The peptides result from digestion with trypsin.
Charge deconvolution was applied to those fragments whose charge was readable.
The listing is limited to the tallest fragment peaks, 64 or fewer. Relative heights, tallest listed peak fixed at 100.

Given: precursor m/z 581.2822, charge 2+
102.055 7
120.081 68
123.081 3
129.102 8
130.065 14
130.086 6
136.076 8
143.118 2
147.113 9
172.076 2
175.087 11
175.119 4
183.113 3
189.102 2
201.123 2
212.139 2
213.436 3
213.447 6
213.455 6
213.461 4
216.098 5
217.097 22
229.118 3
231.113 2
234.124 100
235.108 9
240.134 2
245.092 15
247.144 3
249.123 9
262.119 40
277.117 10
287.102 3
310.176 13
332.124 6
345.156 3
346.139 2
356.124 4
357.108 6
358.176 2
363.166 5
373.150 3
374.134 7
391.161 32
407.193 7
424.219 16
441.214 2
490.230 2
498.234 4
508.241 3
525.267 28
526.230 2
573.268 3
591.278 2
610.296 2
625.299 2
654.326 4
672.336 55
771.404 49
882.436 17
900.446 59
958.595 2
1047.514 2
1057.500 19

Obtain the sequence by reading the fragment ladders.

Precursor m/z 581.2822, charge 2+, neutral mass 1160.550 Da.

y ions: C-terminus first, starting mass water plus a proton (19.018):
y1 147.113: +128.095 = K
y2 310.176: +163.063 = Y
y3 424.219: +114.043 = N
y4 525.267: +101.048 = T
y5 672.336: +147.069 = F
y6 771.404: +99.068 = V
y7 900.446: +129.042 = E
y8 1047.514: +147.068 = F
Remaining mass between the last y ion and MH+: 114.04 = N

The b-ion series, read from the N-terminus, with a start of 1.007 (one proton):
b2 262.119: +261.112 = possibly F + N
b3 391.161: +129.042 = E
b4 490.230: +99.069 = V

The sequence assigned to this spectrum is NFEVFTNYK, and its computed mass is 1160.550 Da.

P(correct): 0.99
Fragment annotation: 147.113: y1, 310.176: y2, 424.219: y3, 525.267: y4, 672.336: y5, 771.404: y6, 900.446: y7, 1047.514: y8, 262.119: b2, 391.161: b3, 490.230: b4, 129.102: y1-H2O, 130.086: y1-NH3, 407.193: y3-NH3, 508.241: y4-NH3, 654.326: y5-H2O, 882.436: y7-H2O, 245.092: b2-NH3, 373.150: b3-H2O, 374.134: b3-NH3, 234.124: a2, 363.166: a3, 201.123: int(EV-CO), 216.098: int(TN), 229.118: int(EV), 231.113: int(FT-H2O), 247.144: int(VF), 249.123: int(FT), 277.117: int(FE), 526.230: int(FTNY), 102.055: imm E, 120.081: imm F, 136.076: imm Y